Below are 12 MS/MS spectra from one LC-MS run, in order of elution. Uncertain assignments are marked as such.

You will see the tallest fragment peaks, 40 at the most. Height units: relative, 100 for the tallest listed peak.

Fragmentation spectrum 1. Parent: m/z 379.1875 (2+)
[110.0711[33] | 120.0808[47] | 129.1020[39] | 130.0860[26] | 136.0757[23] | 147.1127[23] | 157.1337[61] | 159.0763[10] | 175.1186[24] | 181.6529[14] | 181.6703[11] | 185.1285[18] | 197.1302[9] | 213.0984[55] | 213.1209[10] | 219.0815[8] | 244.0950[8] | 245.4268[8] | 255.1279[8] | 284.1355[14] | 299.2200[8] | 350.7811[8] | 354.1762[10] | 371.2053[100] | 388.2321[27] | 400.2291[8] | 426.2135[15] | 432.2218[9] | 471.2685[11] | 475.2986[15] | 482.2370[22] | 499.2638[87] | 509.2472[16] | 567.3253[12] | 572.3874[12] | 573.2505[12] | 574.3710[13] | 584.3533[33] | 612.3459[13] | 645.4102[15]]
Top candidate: AIM[+15.9949]AAAHG
ID confidence: confident, 98%
Could also be: none in contention
Precursor error: +2.1 ppm; Explained intensity: 25%; Cleavages seen: 4 of 7; Precursor neutral mass: 756.360 Da
Fragment assignments: 110.07 (imm. H) | 157.13 (a2) | 185.13 (b2) | 213.10 (y2) | 284.14 (y3) | 426.21 (y5) | 509.25 (y6-CH4SO) | 573.25 (y6)

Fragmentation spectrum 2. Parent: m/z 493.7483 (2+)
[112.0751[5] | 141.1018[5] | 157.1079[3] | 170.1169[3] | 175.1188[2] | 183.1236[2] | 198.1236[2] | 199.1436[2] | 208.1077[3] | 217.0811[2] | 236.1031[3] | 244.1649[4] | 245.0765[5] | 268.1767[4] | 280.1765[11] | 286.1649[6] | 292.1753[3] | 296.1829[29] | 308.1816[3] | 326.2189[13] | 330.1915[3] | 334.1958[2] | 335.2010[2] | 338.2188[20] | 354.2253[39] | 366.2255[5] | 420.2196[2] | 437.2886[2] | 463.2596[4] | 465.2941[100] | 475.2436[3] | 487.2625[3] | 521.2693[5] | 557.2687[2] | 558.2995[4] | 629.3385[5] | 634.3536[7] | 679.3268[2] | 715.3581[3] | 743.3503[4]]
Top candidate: DELAAGPASR
ID confidence: fairly confident, 90%
Could also be: none in contention
Precursor error: -0.8 ppm; Explained intensity: 7%; Cleavages seen: 5 of 9; Precursor neutral mass: 985.482 Da
Fragment assignments: 157.11 (y1-H2O) | 175.12 (y1) | 217.08 (a2) | 245.08 (b2) | 487.26 (y5) | 558.30 (y6) | 629.34 (y7)

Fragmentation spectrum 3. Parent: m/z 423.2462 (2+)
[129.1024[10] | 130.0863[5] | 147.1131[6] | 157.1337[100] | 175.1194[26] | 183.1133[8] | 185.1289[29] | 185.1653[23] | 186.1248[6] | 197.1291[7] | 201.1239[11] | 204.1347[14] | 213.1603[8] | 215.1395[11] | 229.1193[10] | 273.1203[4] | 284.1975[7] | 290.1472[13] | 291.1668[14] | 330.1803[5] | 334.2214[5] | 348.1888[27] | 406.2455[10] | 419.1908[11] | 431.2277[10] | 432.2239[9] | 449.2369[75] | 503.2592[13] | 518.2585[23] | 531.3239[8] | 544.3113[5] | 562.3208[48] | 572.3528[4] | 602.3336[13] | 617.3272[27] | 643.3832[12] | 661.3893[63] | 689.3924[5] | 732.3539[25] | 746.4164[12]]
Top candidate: VGSAGLSVR
ID confidence: fairly confident, 90%
Could also be: none in contention
Precursor error: +1.4 ppm; Explained intensity: 8%; Cleavages seen: 4 of 8; Precursor neutral mass: 844.478 Da
Fragment assignments: 129.10 (a2) | 175.12 (y1) | 531.32 (y5) | 689.39 (y7) | 746.42 (y8)
Further peaks fit a co-eluting peptide: AIVITGSGK, charge 2, m/z 423.26; its peaks: 147.11 (y1) | 185.13 (b2) | 204.13 (y2) | 284.20 (b3) | 291.17 (y3) | 348.19 (y4) | 449.24 (y5) | 562.32 (y6) | 661.39 (y7)

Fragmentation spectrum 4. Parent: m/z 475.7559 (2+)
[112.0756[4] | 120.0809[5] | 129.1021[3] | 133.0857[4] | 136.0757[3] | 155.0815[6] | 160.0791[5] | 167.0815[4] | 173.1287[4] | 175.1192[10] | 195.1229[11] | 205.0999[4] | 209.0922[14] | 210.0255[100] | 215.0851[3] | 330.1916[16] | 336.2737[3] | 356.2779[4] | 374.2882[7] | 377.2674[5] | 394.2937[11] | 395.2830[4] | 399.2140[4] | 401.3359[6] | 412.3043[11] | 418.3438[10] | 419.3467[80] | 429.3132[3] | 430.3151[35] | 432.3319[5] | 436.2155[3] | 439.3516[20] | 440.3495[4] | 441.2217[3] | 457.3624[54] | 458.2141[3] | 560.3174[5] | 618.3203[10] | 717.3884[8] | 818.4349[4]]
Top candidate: FGSVASVQR
ID confidence: doubtful, 35%
Could also be: M[+15.9949]RSQRTR - doubtful, 25%; M[+15.9949]RSRQTR - doubtful, 15%; M[+15.9949]SRASARR - doubtful, 15%
Precursor neutral mass: 949.497 Da
Fragment assignments under the best match: 120.08 (imm. F) | 175.12 (y1) | 205.10 (b2) | 330.19 (y6++) | 560.32 (y5)

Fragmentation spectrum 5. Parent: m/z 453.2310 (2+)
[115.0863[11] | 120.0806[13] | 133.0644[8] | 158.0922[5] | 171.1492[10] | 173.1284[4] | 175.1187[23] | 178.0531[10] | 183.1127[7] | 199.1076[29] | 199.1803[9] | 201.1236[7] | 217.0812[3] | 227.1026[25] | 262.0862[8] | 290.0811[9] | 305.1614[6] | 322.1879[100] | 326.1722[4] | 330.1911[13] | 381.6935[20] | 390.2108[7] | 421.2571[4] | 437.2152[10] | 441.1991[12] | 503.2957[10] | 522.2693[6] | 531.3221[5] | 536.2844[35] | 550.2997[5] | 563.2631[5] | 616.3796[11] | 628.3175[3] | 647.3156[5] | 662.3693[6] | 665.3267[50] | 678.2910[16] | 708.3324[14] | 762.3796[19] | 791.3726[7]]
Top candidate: AAPEVDFR at M+1
ID confidence: fairly confident, 90%
Could also be: none in contention
Explained intensity: 66%; Cleavages seen: 6 of 7; Precursor neutral mass: 904.447 Da (M+1 peak)
Fragment assignments: 115.09 (a2) | 120.08 (imm. F) | 158.09 (y1-NH3) | 175.12 (y1) | 199.11 (int(PE-CO)) | 227.10 (int(PE)) | 305.16 (y2-NH3) | 322.19 (y2) | 326.17 (int(PEV)) | 381.69 (y6++) | 437.22 (y3) | 441.20 (int(PEVD)) | 536.28 (y4) | 647.32 (y5-H2O) | 665.33 (y5) | 762.38 (y6)

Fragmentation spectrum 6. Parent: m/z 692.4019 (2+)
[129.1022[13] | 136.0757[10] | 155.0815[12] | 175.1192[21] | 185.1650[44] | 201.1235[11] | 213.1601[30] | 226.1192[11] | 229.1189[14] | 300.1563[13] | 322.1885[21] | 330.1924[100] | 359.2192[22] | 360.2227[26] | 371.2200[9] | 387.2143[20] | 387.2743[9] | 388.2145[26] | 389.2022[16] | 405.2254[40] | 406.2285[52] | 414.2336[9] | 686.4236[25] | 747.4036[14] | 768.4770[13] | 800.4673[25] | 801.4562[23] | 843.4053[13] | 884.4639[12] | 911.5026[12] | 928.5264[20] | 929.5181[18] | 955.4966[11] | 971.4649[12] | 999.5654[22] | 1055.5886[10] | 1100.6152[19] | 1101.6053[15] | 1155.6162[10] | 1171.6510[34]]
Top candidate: LVATAQNGLEVLR
ID confidence: confident, 99%
Could also be: none in contention
Precursor error: +0.8 ppm; Explained intensity: 33%; Cleavages seen: 8 of 12; Precursor neutral mass: 1382.789 Da
Fragment assignments: 175.12 (y1) | 185.17 (a2) | 213.16 (b2) | 300.16 (int(GLE)) | 387.27 (y3) | 686.42 (y6) | 800.47 (y7) | 911.50 (y8-NH3) | 928.53 (y8) | 999.57 (y9) | 1100.62 (y10) | 1171.65 (y11)

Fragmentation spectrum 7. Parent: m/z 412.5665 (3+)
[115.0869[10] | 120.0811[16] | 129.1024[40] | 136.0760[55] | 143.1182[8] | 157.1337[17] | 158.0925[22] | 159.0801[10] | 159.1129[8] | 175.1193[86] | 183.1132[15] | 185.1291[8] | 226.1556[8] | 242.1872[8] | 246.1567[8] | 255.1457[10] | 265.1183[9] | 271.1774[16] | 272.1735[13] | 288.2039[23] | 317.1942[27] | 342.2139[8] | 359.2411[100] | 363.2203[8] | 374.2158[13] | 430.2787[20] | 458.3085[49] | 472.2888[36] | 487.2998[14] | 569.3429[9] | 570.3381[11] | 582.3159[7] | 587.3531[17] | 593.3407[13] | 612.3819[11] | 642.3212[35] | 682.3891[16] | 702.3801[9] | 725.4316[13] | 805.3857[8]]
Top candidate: RLSTYQLAQR
ID confidence: leaning, 65%
Could also be: none in contention
Precursor neutral mass: 1234.678 Da
Fragment assignments: 136.08 (imm. Y) | 158.09 (y1-NH3) | 175.12 (y1) | 374.22 (y3) | 487.30 (y4)
Further peaks fit a co-eluting peptide: AAIRDDYLAAR, charge 3, m/z 412.22; its peaks: 246.16 (y2) | 317.19 (y3) | 430.28 (y4) | 593.34 (y5) | 642.32 (b6) | 805.39 (b7)

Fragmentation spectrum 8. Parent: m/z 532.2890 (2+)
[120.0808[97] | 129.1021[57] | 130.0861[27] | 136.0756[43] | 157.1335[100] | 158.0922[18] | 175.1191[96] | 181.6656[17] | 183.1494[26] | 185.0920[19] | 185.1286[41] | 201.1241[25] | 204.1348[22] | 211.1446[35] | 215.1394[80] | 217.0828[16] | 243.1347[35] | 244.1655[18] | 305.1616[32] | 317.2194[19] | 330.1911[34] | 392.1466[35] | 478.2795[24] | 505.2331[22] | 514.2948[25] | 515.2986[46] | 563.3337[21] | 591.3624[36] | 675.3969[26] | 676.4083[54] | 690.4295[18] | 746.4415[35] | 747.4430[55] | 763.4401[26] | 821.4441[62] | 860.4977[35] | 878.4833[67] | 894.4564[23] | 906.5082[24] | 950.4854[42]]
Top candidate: IEFEDLIGK
ID confidence: confident, 99%
Could also be: none in contention
Precursor error: +3.5 ppm; Explained intensity: 33%; Cleavages seen: 4 of 8; Precursor neutral mass: 1062.563 Da
Fragment assignments: 120.08 (imm. F) | 129.10 (y1-H2O) | 130.09 (y1-NH3) | 204.13 (y2) | 215.14 (a2) | 243.13 (b2) | 317.22 (y3) | 392.15 (int(FED)) | 505.23 (int(FEDL)) | 821.44 (y7) | 950.49 (y8)

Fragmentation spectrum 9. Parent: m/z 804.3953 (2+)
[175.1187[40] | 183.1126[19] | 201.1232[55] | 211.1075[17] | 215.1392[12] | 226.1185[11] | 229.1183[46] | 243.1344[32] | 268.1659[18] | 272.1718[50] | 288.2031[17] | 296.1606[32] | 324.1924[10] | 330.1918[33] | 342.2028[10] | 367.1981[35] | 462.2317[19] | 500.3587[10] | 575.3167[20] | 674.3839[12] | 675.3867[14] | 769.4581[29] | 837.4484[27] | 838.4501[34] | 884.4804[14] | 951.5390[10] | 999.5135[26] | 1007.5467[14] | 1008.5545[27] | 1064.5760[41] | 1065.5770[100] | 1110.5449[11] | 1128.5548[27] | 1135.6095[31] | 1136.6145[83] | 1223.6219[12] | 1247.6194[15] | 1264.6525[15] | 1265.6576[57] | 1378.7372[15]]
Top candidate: GFGVEVMANSDNVLR
ID confidence: tentative, 60%
Could also be: none in contention
Precursor neutral mass: 1606.776 Da
Fragment assignments: 175.12 (y1) | 288.20 (y2) | 1247.62 (y11)
Further peaks fit a co-eluting peptide: EVIEAGGLYVLGTER, charge 2, m/z 803.43; its peaks: 229.12 (b2) | 342.20 (b3) | 462.23 (y4) | 575.32 (y5) | 674.38 (y6) | 837.45 (y7) | 1007.55 (y9) | 1064.58 (y10) | 1135.61 (y11) | 1264.65 (y12)

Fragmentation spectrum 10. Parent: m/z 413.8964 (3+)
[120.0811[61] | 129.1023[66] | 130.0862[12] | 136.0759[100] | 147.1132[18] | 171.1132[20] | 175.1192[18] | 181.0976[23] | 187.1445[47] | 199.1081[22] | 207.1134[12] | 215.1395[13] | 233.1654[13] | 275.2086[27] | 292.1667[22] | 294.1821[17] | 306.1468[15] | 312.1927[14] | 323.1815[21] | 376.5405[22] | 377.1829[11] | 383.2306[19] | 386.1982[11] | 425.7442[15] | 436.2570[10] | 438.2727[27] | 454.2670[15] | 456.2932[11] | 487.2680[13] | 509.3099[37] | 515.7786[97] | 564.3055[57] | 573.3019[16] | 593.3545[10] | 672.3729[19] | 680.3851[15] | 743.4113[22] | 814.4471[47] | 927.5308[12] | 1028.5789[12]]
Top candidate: FLEPHDLAVAK
ID confidence: tentative, 60%
Could also be: none in contention
Precursor neutral mass: 1238.667 Da
Fragment assignments: 120.08 (imm. F) | 129.10 (y1-H2O) | 130.09 (y1-NH3) | 147.11 (y1) | 233.17 (a2) | 425.74 (y8++)
Further peaks fit a co-eluting peptide: LPTIAAYAYKK, charge 3, m/z 413.58; its peaks: 275.21 (y2) | 312.19 (b3) | 438.27 (y3) | 509.31 (y4) | 672.37 (y5) | 743.41 (y6) | 814.45 (y7) | 927.53 (y8) | 1028.58 (y9)

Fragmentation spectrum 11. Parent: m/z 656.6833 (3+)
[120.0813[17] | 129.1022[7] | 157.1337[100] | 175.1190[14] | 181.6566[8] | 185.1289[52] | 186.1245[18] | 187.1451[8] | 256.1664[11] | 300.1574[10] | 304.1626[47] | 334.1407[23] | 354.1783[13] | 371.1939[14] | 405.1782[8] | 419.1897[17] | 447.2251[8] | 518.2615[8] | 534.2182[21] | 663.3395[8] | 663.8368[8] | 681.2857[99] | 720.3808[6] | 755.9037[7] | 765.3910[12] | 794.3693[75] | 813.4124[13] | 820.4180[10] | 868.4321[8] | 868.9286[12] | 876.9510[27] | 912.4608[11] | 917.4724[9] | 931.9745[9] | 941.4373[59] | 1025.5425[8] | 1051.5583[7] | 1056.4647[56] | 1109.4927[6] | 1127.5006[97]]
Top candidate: GSDRPPPPLPEHIVEATR
ID confidence: tentative, 60%
Could also be: none in contention
Precursor neutral mass: 1967.028 Da
Fragment assignments: 175.12 (y1) | 354.18 (b7++) | 917.47 (b9) | 1051.56 (y9)
Further peaks fit a co-eluting peptide: ALADFLFDDER, charge 2, m/z 656.32; its peaks: 185.13 (b2) | 256.17 (b3) | 304.16 (y2) | 371.19 (b4) | 419.19 (y3) | 518.26 (b5) | 534.22 (y4) | 681.29 (y5) | 794.37 (y6) | 941.44 (y7) | 1056.46 (y8) | 1127.50 (y9)

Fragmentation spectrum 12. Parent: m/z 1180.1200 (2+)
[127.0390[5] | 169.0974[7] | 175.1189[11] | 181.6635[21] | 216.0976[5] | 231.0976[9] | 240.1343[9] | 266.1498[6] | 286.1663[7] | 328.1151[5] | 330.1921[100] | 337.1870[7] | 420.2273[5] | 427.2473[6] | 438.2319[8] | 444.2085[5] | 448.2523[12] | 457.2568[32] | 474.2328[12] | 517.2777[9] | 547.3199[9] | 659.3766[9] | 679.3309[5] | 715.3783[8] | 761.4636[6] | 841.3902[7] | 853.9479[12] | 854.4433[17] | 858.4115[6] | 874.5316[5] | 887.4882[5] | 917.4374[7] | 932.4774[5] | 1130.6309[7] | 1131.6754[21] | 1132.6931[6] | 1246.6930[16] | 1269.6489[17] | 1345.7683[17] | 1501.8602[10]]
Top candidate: LDQSLDDAGVVDGSLLTLVSVSR
ID confidence: fairly confident, 90%
Could also be: none in contention
Precursor error: -1.0 ppm; Explained intensity: 22%; Cleavages seen: 9 of 22; Precursor neutral mass: 2358.225 Da
Fragment assignments: 175.12 (y1) | 444.21 (b4) | 448.25 (y4) | 547.32 (y5) | 874.53 (y8) | 1131.68 (y11) | 1246.69 (y12) | 1345.77 (y13) | 1501.86 (y15)

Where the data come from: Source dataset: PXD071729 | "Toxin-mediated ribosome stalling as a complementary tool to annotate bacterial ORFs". Sampled organism(s): Mycobacterium tuberculosis H37Rv. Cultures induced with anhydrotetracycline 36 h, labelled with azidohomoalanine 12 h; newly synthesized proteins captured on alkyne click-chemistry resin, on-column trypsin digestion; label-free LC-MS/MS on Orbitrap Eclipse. The peptides result from digestion with trypsin. MS used: Orbitrap Eclipse.